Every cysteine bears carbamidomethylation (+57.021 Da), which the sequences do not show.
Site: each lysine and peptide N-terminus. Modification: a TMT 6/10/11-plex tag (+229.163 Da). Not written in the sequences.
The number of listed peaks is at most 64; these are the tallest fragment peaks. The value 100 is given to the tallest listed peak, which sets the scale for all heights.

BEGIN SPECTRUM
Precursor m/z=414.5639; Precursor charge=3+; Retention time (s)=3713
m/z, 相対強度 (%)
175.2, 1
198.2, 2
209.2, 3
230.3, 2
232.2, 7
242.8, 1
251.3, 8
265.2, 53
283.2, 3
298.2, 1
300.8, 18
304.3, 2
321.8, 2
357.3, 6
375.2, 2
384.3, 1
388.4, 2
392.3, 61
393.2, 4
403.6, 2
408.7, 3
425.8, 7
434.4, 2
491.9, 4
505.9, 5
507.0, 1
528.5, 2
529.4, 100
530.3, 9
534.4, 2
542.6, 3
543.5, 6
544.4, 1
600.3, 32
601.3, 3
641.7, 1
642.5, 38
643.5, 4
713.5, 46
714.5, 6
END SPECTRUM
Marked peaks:
  232.2 y2
  265.2 y4++
  300.8 y5++
  375.2 y3-NH3
  392.3 y3
  393.2 y3 isotope
  425.8 b5++
  505.9 b6++
  529.4 y4 or b2
  600.3 y5
  601.3 y5 isotope
  642.5 b3
  643.5 b3 isotope
  713.5 b4 or y6
Candidates:
1. WLLAHCGR: 99%
Mods: only the fixed ones
Chemical formula: C53[13C]4H89N16[15N]O12S
Theoretical neutral mass: 1240.6702 Da
Share of listed intensity explained: 83%
Cleavages seen: 4 of 7
Taxon: Homo sapiens

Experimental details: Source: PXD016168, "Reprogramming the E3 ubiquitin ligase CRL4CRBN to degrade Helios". The sample is from Homo sapiens. The sample: run type: fraction series; strain: Jurkat; material: cells; health: T-cell acute lymphoblastic leukemia cell line; time: 4 hours; tmt channels: vehicle (DMSO) x3, ALV1 1 µM, ALV2 1 µM; fraction: 18. Digestion: trypsin. Instrument: Orbitrap Fusion Lumos, CID. Low-resolution MS/MS; allow 0.5 m/z on fragment masses.